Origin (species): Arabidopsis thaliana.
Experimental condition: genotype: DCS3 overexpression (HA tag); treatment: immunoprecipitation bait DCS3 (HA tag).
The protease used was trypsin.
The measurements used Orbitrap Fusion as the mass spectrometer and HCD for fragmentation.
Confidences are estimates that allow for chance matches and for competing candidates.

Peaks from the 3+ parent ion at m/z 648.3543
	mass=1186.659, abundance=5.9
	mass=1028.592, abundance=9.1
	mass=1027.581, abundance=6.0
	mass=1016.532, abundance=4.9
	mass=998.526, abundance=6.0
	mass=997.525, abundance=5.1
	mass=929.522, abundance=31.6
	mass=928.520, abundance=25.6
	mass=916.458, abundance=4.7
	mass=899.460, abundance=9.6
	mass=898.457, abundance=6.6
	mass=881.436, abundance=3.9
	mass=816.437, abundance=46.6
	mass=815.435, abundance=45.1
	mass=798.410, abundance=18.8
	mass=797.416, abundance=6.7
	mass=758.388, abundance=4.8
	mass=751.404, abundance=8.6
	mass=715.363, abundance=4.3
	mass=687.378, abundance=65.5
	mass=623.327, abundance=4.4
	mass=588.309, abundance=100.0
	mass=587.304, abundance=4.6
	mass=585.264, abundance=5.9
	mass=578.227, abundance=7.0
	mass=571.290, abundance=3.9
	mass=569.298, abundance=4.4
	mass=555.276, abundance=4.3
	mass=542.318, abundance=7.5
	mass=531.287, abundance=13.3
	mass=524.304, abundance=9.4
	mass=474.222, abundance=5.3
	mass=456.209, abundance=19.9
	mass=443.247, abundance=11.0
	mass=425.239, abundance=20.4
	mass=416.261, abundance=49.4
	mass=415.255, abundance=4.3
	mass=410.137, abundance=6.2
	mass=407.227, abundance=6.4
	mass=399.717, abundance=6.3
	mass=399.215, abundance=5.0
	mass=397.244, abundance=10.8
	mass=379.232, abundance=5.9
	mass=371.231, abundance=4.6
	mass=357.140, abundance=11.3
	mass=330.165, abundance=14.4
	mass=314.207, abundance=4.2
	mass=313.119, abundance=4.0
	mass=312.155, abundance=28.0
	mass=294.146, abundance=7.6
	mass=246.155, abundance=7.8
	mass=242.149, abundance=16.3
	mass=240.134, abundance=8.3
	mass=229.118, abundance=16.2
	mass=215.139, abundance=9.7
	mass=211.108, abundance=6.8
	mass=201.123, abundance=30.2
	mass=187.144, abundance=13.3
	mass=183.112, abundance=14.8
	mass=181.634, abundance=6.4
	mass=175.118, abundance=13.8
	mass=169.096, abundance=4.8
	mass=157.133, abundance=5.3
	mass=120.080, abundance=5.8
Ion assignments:
| m/z | ion |
|---|---|
| 175.118 | y1 |
| 246.155 | y2 |
| 416.261 | y4 |
| 531.287 | y5 |
| 588.309 | y6 |
| 687.378 | y7 |
| 815.435 | y8 |
| 928.520 | y9 |
| 1027.581 | y10 |
| 229.118 | b2 |
| 330.165 | b3 |
| 443.247 | b4 |
| 542.318 | b5 |
| 758.388 | b7 |
| 916.458 | b9 |
| 798.410 | y8-NH3 |
| 399.215 | y8-H2O++ |
| 211.108 | b2-H2O |
| 312.155 | b3-H2O |
| 425.239 | b4-H2O |
| 524.304 | b5-H2O |
| 898.457 | b9-H2O |
| 997.525 | b10-H2O |
| 201.123 | a2 |
| 415.255 | a4 |
| 187.144 | TI-CO internal |
| 215.139 | TI internal |
| 242.149 | LQ internal |
| 314.207 | VTI internal |
| 816.437 | y8 iso1 |
| 998.526 | b10-H2O iso1 |
Interpretation: EVTIVN[+0.9840]TGTVLQVGDGIAR
Conf.: 0.98
Chemical formula: C83H143N23O30
Calculated mass: 1942.0371 Da
Precursor mass error: +2.0 ppm
Cleavages seen: 14 of 18
Measured neutral mass: 1942.041 Da
Order not fixed by the main ion series: E1-V2, N6-T7, G8-T9, G16-I17